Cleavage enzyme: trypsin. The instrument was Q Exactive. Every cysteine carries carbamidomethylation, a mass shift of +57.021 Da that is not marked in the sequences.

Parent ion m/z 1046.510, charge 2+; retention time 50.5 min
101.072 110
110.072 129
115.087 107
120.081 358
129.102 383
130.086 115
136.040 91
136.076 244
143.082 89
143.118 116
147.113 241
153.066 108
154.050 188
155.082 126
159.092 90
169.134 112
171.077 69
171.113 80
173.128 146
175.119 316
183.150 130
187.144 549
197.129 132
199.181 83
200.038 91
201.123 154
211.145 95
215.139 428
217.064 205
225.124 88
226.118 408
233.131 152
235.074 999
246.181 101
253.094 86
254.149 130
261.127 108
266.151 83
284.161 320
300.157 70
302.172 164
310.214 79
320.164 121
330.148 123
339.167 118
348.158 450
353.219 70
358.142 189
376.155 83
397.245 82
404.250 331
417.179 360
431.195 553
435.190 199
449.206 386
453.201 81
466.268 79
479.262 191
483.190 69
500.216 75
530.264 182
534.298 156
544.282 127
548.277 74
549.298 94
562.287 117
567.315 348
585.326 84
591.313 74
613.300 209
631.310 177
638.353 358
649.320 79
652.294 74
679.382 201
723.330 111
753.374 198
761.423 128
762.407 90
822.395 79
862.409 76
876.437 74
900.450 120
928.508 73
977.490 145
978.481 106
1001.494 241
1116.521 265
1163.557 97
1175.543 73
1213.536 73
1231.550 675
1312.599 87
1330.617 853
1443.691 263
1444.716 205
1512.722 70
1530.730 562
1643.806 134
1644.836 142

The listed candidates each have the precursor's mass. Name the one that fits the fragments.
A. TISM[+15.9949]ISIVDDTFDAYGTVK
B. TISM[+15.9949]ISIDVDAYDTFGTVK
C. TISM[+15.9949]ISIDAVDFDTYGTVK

Answer: A

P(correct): 99%
What each peak is: {"147.113": "y1", "246.181": "y2", "404.250": "y4", "567.315": "y5", "638.353": "y6", "753.374": "y7", "900.450": "y8", "1001.494": "y9", "1116.521": "y10", "1231.550": "y11", "1330.617": "y12", "1443.691": "y13", "1530.730": "y14", "1643.806": "y15", "215.139": "b2", "302.172": "b3", "449.206": "b4", "562.287": "b5", "649.320": "b6", "762.407": "b7", "129.102": "y1-H2O", "130.086": "y1-NH3", "549.298": "y5-H2O", "1213.536": "y11-H2O", "1312.599": "y12-H2O", "1512.722": "y14-H2O", "197.129": "b2-H2O", "284.161": "b3-H2O", "431.195": "b4-H2O", "544.282": "b5-H2O", "585.326": "b6-CH4SO", "631.310": "b6-H2O", "187.144": "a2", "534.298": "a5", "173.128": "internal IS-CO", "201.123": "internal IS", "217.064": "internal SM[+15.9949]-H2O", "233.131": "internal M[+15.9949]I-CO", "235.074": "internal SM[+15.9949]", "261.127": "internal M[+15.9949]I", "330.148": "internal ISM[+15.9949]-H2O", "348.158": "internal ISM[+15.9949]", "435.190": "internal SM[+15.9949]IS", "120.081": "imm(F)", "136.076": "imm(Y)"}